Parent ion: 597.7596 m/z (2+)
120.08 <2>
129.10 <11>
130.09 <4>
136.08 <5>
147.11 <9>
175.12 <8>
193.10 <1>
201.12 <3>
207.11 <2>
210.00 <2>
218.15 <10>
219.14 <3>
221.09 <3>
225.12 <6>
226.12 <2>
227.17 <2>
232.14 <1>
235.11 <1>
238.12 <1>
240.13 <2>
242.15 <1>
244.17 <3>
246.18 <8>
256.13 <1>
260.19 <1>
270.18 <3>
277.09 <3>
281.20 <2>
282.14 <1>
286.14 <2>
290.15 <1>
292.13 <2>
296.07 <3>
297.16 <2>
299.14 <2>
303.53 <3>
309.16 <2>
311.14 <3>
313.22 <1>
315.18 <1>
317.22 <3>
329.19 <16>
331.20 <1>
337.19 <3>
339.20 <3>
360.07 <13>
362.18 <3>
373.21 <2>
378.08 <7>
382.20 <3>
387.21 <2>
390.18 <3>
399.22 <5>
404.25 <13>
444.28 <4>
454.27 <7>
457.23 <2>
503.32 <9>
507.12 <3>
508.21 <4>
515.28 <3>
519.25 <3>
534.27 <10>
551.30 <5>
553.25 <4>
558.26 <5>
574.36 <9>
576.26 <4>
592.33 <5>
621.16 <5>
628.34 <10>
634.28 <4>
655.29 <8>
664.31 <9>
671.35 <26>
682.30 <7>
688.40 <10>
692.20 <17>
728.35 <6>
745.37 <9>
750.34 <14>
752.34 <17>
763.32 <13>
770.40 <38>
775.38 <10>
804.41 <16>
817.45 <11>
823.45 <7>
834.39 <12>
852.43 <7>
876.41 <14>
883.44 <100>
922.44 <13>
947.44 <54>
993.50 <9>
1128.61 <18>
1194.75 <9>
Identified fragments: 147.11 [y1 +K] | 218.15 [y2 +A] | 317.22 [y3 +V] | 404.25 [y4 +S] | 503.32 [y5 +V] | 574.36 [y6 +A] | 688.40 [y7 +N] | 817.45 [y8 +E] | 378.08 [b3 +C(pyrocam)SM(ox)] | 507.12 [b4 +E] | 621.16 [b5 +N] | 692.20 [b6 +A] | 129.10 [y1-H2O] | 130.09 [y1-NH3] | 201.12 [y2-NH3] | 947.44 [y9-NH3] | 360.07 [b3-H2O]
Peptide candidates:
1. C(pyrocam)SM(ox)ENAVSVAK (confidence 75%)
2. anything else (confidence 25%)
Neutral mass: 1193.505 Da

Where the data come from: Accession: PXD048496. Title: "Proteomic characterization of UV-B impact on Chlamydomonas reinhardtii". Taxonomy: Chlamydomonas reinhardtii. The sample: material: cells, membrane-enriched pellet; treatment: control (UV-B blocked); time: 16 h; medium: High Salt Medium. The proteins had been digested by trypsin. MS/MS acquired on Q Exactive HF.